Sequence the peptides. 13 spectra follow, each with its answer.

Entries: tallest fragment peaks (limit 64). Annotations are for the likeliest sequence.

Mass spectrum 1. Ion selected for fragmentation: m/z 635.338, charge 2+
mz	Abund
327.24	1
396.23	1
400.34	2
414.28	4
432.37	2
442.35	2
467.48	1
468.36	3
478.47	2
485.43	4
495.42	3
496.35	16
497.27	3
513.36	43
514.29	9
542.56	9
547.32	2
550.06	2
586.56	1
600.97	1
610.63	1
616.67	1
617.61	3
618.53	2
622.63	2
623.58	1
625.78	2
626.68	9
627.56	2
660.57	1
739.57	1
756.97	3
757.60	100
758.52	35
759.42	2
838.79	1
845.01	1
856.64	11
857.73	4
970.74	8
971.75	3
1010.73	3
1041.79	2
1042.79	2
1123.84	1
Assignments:
757.60	y7
513.36	b5
758.52	y7 M+1
496.35	b5-NH3
856.64	y8
626.68	precursor-H2O²⁺
514.29	b5 M+1
542.56	y10²⁺
970.74	y9
485.43	a5
857.73	y8 M+1
495.42	b5-H2O
497.27	b5-NH3 M+1
1010.73	b10
971.75	y9 M+1
432.37	y4
Plausible peptides:
* ADLNVPLDGDLK: high, 99%
Mods: none | Chemical formula: C55H92N14O20 | Backbone bonds with an ion: 6 of 11 | Stretches of unproven order: A1-D2, P6-D8, G9-D10, L11-K12

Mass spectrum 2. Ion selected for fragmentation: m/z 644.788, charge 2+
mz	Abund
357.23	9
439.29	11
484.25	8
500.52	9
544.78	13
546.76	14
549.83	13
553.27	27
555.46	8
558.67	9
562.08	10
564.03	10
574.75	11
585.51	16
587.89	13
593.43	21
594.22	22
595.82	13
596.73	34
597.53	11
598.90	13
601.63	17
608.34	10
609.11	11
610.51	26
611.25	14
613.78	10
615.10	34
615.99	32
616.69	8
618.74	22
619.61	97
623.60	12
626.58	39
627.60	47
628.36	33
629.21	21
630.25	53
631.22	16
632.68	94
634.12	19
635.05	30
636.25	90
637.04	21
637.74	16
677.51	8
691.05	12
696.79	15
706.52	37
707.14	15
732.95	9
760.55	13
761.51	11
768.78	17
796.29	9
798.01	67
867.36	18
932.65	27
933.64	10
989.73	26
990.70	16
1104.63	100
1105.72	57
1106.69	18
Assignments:
1104.63	y10
636.25	precursor-H2O²⁺
1105.72	y10 M+1
932.65	y8
989.73	y9
990.70	y9 M+1
760.55	y6
439.29	y3
933.64	y8 M+1
357.23	b4
Plausible peptides:
* AIDGGDYGTYEK: fairly high, 90%
Mods: none | Chemical formula: C56H81N13O22 | Backbone bonds with an ion: 5 of 11 | Stretches of unproven order: A1-I2, G5-D6, Y7-T9, Y10-K12

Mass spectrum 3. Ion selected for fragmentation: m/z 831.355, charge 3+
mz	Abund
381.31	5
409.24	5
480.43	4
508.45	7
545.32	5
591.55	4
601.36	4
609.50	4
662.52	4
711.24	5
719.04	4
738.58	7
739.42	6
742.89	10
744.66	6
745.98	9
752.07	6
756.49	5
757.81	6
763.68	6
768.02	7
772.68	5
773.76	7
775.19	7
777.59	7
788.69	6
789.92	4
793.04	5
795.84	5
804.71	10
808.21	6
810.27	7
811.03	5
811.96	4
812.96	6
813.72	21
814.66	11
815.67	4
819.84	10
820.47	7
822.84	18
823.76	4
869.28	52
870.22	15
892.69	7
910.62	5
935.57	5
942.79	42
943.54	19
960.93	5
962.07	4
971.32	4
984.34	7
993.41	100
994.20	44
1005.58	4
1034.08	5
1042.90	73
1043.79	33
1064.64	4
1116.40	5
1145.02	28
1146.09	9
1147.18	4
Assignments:
1042.90	y19²⁺
869.28	y16²⁺
942.79	y17²⁺
409.24	b4
545.32	y5
Plausible peptides:
* GFGFVTFGDENSM(+15.99)QDAIDGM(+15.99)HGK: fairly high, 90%
Mods: oxidation on M13 and oxidation on M20 | Chemical formula: C106H154N28O38S2 | Backbone bonds with an ion: 4 of 22 | Stretches of unproven order: G1-F4, V5-T6, G8-D18, G19-K23

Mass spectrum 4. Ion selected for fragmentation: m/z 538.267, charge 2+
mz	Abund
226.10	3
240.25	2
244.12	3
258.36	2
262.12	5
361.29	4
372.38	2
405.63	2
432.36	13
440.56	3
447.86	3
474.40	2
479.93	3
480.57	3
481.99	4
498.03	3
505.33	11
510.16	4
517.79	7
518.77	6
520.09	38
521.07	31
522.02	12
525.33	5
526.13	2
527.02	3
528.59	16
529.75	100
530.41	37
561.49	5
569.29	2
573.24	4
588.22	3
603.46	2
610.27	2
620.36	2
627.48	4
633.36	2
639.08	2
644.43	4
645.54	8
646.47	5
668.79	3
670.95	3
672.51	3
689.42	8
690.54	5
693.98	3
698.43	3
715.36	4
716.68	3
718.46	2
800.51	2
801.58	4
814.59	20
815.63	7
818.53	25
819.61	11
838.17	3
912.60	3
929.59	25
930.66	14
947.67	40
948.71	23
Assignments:
529.75	precursor-H2O²⁺
947.67	y8
929.59	b8
818.53	y7
948.71	y8 M+1
814.59	b7
930.66	b8 M+1
432.36	y4
819.61	y7 M+1
689.42	y6
815.63	b7 M+1
561.49	y5
644.43	b5
361.29	y3
627.48	b5-NH3
715.36	b6
801.58	y7-NH3
672.51	y6-NH3
698.43	b6-NH3
912.60	b8-NH3
800.51	y7-H2O
240.25	b2-H2O
258.36	b2
Plausible peptides:
* KEEQEAVDK: high, 99%
Mods: none | Chemical formula: C44H74N12O19 | Backbone bonds with an ion: 8 of 8 | Stretches of unproven order: none

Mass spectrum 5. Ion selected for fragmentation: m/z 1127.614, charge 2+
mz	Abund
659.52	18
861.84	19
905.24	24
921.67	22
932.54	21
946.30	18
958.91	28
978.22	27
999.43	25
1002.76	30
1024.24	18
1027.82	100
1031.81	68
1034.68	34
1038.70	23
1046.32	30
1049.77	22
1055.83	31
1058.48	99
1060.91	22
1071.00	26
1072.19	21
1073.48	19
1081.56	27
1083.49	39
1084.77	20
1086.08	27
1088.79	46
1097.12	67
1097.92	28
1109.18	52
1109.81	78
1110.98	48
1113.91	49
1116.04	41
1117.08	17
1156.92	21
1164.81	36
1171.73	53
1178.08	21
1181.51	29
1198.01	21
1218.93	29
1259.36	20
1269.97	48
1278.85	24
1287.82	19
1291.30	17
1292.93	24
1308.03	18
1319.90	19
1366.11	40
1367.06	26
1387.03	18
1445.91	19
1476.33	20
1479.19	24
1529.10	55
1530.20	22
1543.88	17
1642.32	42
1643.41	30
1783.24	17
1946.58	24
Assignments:
1027.82	y19²⁺
1529.10	y14
1642.32	y15
1116.04	y11
1366.11	y13
1643.41	y15 M+1
958.91	b9-H2O
1367.06	y13 M+1
1278.85	y12
1530.20	y14 M+1
861.84	a8
1117.08	y11 M+1
Plausible peptides:
* VTPESVIYSYGTVLLDLLSGK: fairly high, 90%
Mods: none | Chemical formula: C104H168N22O33 | Backbone bonds with an ion: 6 of 20 | Stretches of unproven order: V1-T2, P3-V6, G11-K21

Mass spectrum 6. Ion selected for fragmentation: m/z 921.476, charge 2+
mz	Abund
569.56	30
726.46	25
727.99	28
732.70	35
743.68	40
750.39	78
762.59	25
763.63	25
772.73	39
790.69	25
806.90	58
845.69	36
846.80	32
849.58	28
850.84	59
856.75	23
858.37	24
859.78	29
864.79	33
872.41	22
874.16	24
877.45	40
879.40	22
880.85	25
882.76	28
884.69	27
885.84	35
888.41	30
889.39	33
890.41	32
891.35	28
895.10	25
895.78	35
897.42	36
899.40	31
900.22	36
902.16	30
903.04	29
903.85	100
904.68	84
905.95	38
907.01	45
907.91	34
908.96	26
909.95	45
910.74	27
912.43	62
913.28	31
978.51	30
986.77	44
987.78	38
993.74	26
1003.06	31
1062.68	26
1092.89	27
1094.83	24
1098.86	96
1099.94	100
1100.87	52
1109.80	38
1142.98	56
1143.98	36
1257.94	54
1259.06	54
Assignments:
750.39	y15²⁺ or y7
912.43	precursor-H2O²⁺
806.90	y16²⁺
1142.98	y11
1257.94	y12
1259.06	y12 M+1
986.77	y9
1143.98	y11 M+1
849.58	y8
1092.89	b11
993.74	b10
856.75	b9
Plausible peptides:
* DDIAGIDGVHVLQFASGK: fairly high, 90%
Mods: none | Chemical formula: C81H128N22O27 | Backbone bonds with an ion: 6 of 17 | Stretches of unproven order: I3-I6, G8-V9, L12-K18

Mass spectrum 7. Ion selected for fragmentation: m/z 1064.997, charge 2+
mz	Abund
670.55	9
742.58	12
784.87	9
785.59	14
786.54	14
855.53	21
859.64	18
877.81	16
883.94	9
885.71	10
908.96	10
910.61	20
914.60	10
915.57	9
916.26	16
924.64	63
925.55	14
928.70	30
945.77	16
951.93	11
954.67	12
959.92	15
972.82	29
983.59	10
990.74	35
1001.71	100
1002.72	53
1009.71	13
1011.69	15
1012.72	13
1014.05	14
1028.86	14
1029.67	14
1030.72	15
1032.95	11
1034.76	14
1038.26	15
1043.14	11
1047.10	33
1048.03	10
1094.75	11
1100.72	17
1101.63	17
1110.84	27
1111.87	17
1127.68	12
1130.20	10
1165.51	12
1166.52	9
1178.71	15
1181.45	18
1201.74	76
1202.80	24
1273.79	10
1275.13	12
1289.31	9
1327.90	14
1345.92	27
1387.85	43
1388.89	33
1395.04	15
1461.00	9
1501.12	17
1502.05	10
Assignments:
1001.71	y9
1201.74	y11
1002.72	y9 M+1
1387.85	y12
1388.89	y12 M+1
928.70	b8
1110.84	b10-H2O
1202.80	y11 M+1
910.61	b8-H2O
1111.87	b10-H2O M+1
1100.72	y10
1011.69	b9-H2O
785.59	y7
742.58	b7
914.60	y8
983.59	y9-H2O
670.55	y6
Plausible peptides:
* VVDESVLWTVSEDM(+15.99)GSGFR: fairly high, 90%
Mods: oxidation on M14 | Chemical formula: C92H141N23O33S | Backbone bonds with an ion: 7 of 18 | Stretches of unproven order: V1-L7, M14-R19

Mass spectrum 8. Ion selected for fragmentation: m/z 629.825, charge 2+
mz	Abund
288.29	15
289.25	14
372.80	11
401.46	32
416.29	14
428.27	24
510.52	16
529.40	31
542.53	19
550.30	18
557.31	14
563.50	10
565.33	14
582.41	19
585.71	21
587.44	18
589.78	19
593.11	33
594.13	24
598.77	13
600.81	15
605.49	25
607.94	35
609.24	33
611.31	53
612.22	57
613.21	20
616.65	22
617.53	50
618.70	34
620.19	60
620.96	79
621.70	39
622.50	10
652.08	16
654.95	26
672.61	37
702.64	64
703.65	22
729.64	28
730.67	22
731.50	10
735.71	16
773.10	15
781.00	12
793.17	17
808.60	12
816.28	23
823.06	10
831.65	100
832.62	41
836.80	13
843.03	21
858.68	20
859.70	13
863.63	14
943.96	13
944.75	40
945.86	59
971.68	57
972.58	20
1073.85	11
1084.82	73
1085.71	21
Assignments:
831.65	y6
620.96	precursor-H2O²⁺
1084.82	b10
702.64	y5
971.68	b9
832.62	y6 M+1
944.75	y7
672.61	b7
401.46	y3
703.65	y5 M+1
1085.71	b10 M+1
858.68	b8
972.58	b9 M+1
587.44	y4
288.29	y2
859.70	b8 M+1
Plausible peptides:
* GADALEDWLIR: high, 99%
Mods: none | Chemical formula: C56H87N15O18 | Backbone bonds with an ion: 7 of 10 | Stretches of unproven order: G1-A4

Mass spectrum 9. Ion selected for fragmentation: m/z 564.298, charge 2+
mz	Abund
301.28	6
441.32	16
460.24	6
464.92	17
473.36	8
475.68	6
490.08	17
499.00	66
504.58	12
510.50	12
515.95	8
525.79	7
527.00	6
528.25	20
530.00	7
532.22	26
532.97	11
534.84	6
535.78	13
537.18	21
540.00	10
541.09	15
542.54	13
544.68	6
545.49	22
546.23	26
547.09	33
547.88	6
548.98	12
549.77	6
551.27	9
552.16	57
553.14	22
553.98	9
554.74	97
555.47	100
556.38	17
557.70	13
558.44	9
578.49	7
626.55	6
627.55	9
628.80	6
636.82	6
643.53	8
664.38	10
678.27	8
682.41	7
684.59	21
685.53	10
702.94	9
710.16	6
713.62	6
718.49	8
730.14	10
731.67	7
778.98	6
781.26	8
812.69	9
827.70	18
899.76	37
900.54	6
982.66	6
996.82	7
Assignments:
555.47	precursor-H2O²⁺
499.00	y12²⁺
899.76	y11
684.59	y8
441.32	y5-H2O or y11-H2O²⁺
685.53	y8 M+1
627.55	y7
812.69	y10
Plausible peptides:
* MPSGAGPAGALAK: fairly high, 95%
Mods: none | Chemical formula: C48H82N14O15S | Backbone bonds with an ion: 5 of 12 | Stretches of unproven order: G4-A5, P7-K13

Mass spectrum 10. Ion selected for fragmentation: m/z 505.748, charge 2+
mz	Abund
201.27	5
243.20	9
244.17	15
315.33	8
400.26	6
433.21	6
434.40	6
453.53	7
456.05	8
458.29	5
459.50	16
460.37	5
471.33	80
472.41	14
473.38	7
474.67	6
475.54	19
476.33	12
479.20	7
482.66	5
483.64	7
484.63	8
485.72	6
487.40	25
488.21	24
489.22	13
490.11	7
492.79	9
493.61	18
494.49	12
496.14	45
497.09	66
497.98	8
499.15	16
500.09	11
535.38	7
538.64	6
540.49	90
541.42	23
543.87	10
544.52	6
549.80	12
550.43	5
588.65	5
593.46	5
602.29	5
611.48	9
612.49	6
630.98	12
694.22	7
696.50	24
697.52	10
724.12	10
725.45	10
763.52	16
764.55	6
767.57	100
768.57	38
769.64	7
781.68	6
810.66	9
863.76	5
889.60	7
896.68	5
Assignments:
767.57	b9
540.49	y7
471.33	b5
497.09	precursor-H2O²⁺
768.57	b9 M+1
696.50	b8
541.42	y7 M+1
244.17	y3
472.41	b5 M+1
697.52	b8 M+1
611.48	y8
315.33	y4
400.26	b4
593.46	y8-H2O
550.43	b6-H2O
Plausible peptides:
* AQEAAPGAAPGA: fairly high, 90%
Mods: none | Chemical formula: C42H67N13O16 | Backbone bonds with an ion: 4 of 11 | Stretches of unproven order: A1-A4, P6-A8, P10-A12

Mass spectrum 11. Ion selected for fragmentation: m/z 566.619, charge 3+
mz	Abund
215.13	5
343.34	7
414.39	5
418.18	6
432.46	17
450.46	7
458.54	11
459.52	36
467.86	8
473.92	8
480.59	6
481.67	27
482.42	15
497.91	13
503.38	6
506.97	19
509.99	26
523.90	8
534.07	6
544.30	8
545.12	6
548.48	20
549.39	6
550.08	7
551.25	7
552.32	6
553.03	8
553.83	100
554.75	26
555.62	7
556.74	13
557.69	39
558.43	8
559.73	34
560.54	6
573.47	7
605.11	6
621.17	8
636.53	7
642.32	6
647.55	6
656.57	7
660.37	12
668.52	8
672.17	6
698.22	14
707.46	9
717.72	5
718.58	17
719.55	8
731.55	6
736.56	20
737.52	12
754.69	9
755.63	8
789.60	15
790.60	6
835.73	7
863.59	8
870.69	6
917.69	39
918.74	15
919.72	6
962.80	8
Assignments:
481.67	b9²⁺
736.56	y6
432.46	b8²⁺
458.54	y4
707.46	y13²⁺
621.17	b11²⁺
573.47	y5
418.18	y7²⁺
Plausible peptides:
* FHPHGDTAVYDALVR: fairly high, 90%
Mods: none | Chemical formula: C77H112N22O22 | Backbone bonds with an ion: 5 of 14 | Stretches of unproven order: F1-H2, P3-A8, A12-R15

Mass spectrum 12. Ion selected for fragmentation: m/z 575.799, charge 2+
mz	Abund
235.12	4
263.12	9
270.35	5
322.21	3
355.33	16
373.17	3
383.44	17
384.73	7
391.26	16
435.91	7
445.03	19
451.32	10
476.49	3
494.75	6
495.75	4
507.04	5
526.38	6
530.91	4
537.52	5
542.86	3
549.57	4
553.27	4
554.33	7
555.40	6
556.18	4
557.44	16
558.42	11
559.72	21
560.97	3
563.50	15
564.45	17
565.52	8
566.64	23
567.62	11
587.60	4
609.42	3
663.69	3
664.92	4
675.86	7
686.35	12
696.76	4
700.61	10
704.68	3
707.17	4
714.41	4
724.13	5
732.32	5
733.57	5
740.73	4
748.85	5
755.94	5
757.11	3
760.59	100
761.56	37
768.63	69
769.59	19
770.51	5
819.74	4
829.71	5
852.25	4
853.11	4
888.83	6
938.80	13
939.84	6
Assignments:
760.59	y6
761.56	y6 M+1
566.64	precursor-H2O²⁺
445.03	y7²⁺
564.45	y4
391.26	b3
451.32	y3
700.61	b6
263.12	b2
565.52	y4 M+1
235.12	a2
322.21	y2
373.17	b3-H2O
Plausible peptides:
* DFQPVLEFR: high, 99%
Mods: none | Chemical formula: C54H79N13O15 | Backbone bonds with an ion: 5 of 8 | Stretches of unproven order: D1-F2, P4-V5, F8-R9

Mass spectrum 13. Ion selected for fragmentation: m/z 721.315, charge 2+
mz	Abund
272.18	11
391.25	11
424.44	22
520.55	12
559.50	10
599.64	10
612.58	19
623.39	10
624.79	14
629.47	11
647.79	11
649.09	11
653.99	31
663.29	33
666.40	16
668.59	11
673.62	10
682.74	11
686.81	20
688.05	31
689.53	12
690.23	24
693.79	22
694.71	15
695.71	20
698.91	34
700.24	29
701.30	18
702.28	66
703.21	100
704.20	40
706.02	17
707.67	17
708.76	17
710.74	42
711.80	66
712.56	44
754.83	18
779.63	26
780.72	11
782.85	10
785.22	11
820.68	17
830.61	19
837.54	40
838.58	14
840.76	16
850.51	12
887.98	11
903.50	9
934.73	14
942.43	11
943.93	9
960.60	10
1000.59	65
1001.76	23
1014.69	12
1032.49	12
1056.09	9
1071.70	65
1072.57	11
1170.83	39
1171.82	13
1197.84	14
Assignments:
1071.70	y9
1000.59	y8
837.54	y7
1170.83	y10
1001.76	y8 M+1
424.44	b5-H2O
838.58	y7 M+1
1171.82	y10 M+1
1072.57	y9 M+1
559.50	y5
Plausible peptides:
* EAAVAYDYDGDPR: high, 99%
Mods: none | Chemical formula: C62H88N16O24 | Backbone bonds with an ion: 5 of 12 | Stretches of unproven order: E1-A3, D7-Y8, D9-R13

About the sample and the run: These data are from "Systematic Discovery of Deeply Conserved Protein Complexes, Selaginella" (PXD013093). The sample under study is from Selaginella moellendorffii. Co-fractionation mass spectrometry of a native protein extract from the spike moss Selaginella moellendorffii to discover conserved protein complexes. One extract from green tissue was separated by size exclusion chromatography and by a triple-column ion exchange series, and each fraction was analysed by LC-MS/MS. Enzyme: trypsin. Source instrument: Orbitrap Fusion Lumos. Low-resolution MS/MS; allow 0.5 m/z on fragment masses.